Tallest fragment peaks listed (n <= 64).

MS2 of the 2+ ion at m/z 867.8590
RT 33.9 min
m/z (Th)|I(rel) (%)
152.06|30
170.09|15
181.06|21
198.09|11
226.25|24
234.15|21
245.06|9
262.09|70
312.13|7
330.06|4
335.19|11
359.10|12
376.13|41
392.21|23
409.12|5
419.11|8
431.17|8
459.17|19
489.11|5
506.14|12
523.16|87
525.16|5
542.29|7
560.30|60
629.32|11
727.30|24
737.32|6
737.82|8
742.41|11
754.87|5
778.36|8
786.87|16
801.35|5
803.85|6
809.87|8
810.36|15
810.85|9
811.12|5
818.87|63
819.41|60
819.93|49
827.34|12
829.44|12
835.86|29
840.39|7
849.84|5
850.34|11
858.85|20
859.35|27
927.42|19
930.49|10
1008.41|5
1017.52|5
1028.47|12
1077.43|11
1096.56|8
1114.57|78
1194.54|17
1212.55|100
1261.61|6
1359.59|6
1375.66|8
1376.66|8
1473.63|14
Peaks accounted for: 198.09 [b2-64]; 234.15 [y2]; 245.06 [b2-17]; 262.09 [b2]; 312.13 [b3-64]; 335.19 [y3]; 359.10 [b3-17]; 376.13 [b3]; 392.21 [y4]; 409.12 [int(M(ox)NM(ox))]; 459.17 [b4-64]; 506.14 [b4-17]; 523.16 [b4]; 542.29 [y6-18]; 560.30 [y6]; 629.32 [y7-98]; 727.30 [y7]; 737.32 [y14(2+)]; 737.82 [y14(2+) 13C]; 742.41 [y8-98]; 818.87 [p-98(2+)]; 829.44 [y9-98]; 835.86 [p-64(2+)]; 840.39 [y8]; 858.85 [p-18(2+)]; 859.35 [p-17(2+)]; 927.42 [y9]; 930.49 [y10-98]; 1008.41 [b9]; 1017.52 [y11-98]; 1028.47 [y10]; 1077.43 [b10-98]; 1114.57 [y12-98]; 1194.54 [y12-18]; 1212.55 [y12]; 1261.61 [y13-98]; 1359.59 [y13]; 1375.66 [y14-98]; 1376.66 [y14-98 13C]; 1473.63 [y14]
Candidate: NM(ox)NM(ox)PSTSLS(ph)PAGTSK (firm)
PTMs: oxidation on M2, oxidation on M4 and phosphorylation on S10
Chemical formula: C65H112N19O30PS2
Bond coverage: 11 of 15
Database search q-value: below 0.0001
Measured neutral mass: 1733.703 Da
Residues the ladder does not order: N1-M2, P5-S6, P11-A12, S15-K16

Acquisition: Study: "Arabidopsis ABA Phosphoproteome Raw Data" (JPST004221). The sample analysed here came from Arabidopsis thaliana. Sample details: strain: Col-0; genotype: wild type; material: shoot; treatment: abscisic acid (ABA); dose: 50 µM; time: 90 min; extract: phosphopeptide enrichment (HAMMOC). Peptides were generated by digestion with trypsin. Instrument: Q Exactive (fragmentation by HCD).